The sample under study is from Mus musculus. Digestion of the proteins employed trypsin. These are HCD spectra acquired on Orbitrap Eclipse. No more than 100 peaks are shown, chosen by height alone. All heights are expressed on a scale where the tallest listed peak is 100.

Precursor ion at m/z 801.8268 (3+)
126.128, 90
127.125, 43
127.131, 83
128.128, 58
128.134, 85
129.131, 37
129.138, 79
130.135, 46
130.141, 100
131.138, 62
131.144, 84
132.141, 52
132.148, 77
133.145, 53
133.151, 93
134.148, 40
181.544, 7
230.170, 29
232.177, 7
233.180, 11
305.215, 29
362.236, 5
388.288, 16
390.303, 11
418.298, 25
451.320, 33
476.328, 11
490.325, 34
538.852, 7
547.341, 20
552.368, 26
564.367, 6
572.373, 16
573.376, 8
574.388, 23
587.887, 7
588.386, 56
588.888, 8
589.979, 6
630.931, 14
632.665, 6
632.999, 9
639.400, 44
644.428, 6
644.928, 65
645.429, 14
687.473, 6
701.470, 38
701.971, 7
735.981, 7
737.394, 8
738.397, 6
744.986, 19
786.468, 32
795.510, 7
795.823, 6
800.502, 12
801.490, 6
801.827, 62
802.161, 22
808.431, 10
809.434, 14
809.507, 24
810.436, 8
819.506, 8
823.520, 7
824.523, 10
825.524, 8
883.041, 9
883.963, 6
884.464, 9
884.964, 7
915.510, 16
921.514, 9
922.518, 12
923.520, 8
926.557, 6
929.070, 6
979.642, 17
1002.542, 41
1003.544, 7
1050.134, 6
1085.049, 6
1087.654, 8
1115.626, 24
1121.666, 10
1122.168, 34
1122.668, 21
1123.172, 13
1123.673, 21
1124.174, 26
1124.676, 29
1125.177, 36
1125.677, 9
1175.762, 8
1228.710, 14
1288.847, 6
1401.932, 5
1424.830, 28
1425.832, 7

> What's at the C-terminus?
K (lysine).

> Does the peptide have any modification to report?
Yes. Present: a TMTpro tag on the N-terminus, a TMTpro tag on K3 and a TMTpro tag on K13.

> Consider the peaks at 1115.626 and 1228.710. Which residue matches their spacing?
Subtraction gives 113.084, which matches the residue mass of leucine or isoleucine (L/I) (113.084).

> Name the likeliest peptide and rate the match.
1. [TMTpro]-LEK[TMTpro]PVLLSEFSTK[TMTpro] - firm

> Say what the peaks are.
126.128 -> tag reporter; 127.125 -> tag reporter; 127.131 -> tag reporter; 128.128 -> tag reporter; 128.134 -> tag reporter; 129.131 -> tag reporter; 129.138 -> tag reporter; 130.135 -> tag reporter; 130.141 -> tag reporter; 131.138 -> tag reporter; 131.144 -> tag reporter; 132.141 -> tag reporter; 132.148 -> tag reporter; 133.145 -> tag reporter; 133.151 -> tag reporter; 134.148 -> tag reporter; 305.215 -> intact tag; 390.303 -> a1; 418.298 -> b1; 451.320 -> y1; 490.325 -> b3 2+; 538.852 -> b4 2+; 547.341 -> b2; 552.368 -> y2; 588.386 -> b5 2+; 588.888 -> b5 2+ 13C; 639.400 -> y3; 644.928 -> b6 2+; 645.429 -> b6 2+ 13C; 701.470 -> b7 2+; 701.971 -> b7 2+ 13C; 735.981 -> b8-H2O 2+; 744.986 -> b8 2+; 786.468 -> y4; 795.823 -> p-H2O 3+; 801.827 -> p 3+; 802.161 -> p 3+ 13C; 809.507 -> b9 2+; 883.041 -> b10 2+; 915.510 -> y5; 926.557 -> b11 2+; 929.070 -> y11 2+; 979.642 -> b3; 1002.542 -> y6; 1003.544 -> y6 13C; 1115.626 -> y7; 1175.762 -> b5; 1228.710 -> y8; 1288.847 -> b6; 1401.932 -> b7; 1424.830 -> y10; 1425.832 -> y10 13C
Likely also present: [TMTpro]-GPLPLSSQHRGDTDQASNILASFGLSAR (4+, m/z 800.68): 572.373 -> b3; 737.394 -> y7; 808.431 -> y8; 921.514 -> y9